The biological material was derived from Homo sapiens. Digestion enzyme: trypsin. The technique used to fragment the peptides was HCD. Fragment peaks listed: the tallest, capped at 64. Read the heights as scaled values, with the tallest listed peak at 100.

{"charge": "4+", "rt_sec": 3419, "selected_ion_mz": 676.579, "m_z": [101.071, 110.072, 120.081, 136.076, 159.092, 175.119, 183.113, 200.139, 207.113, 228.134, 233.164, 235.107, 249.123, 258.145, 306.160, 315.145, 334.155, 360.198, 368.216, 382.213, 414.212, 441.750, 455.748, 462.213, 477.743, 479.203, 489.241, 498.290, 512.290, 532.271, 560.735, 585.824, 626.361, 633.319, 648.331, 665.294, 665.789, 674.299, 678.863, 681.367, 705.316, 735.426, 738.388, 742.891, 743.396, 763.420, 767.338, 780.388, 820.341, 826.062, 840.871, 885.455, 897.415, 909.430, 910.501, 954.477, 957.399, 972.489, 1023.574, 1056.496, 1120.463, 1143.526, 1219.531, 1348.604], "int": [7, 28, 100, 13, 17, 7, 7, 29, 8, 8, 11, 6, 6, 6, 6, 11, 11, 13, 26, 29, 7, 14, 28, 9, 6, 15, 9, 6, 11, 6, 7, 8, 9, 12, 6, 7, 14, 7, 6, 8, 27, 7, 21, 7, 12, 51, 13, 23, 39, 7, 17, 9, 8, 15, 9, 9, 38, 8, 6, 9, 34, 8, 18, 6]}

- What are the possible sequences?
  - NIIREHFIFWQVYHDSEEGQR (prob. 0.99)

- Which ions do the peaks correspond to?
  {"120.08": "imm. F", "763.42": "b6", "820.34": "y7", "957.40": "y8", "1120.46": "y9", "382.21": "b6^2", "200.14": "a2", "110.07": "imm. H", "455.75": "b7^2", "705.32": "y6", "1219.53": "y10", "159.09": "imm. W", "840.87": "y13^2", "479.20": "y8^2", "665.79": "y11-NH3^2", "360.20": "y3", "136.08": "imm. Y", "767.34": "y12^2", "743.40": "b11^2+i", "315.15": "int. WQ", "512.29": "b8^2", "334.16": "int. FW", "462.21": "int. FWQ", "626.36": "b5", "489.24": "y4", "228.13": "b2", "897.42": "y14^2", "585.82": "b9^2", "826.06": "y19^3", "414.21": "int. WQV", "735.43": "a6", "674.30": "y11^2", "560.74": "y9^2", "665.29": "y11-H2O^2", "742.89": "b11^2", "175.12": "y1", "101.07": "imm. Q", "1023.57": "b8", "306.16": "int. FW-CO", "678.86": "b10^2"}

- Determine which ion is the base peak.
  The peak at m/z 120.081 is the ion imm. F, which here means the immonium ion of phenylalanine.

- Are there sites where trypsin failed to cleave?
  1; cleavage was missed after R4.

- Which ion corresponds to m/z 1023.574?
  At m/z 1023.574: b8, corresponding to the first 8 residues (NIIREHFI), charge 1+.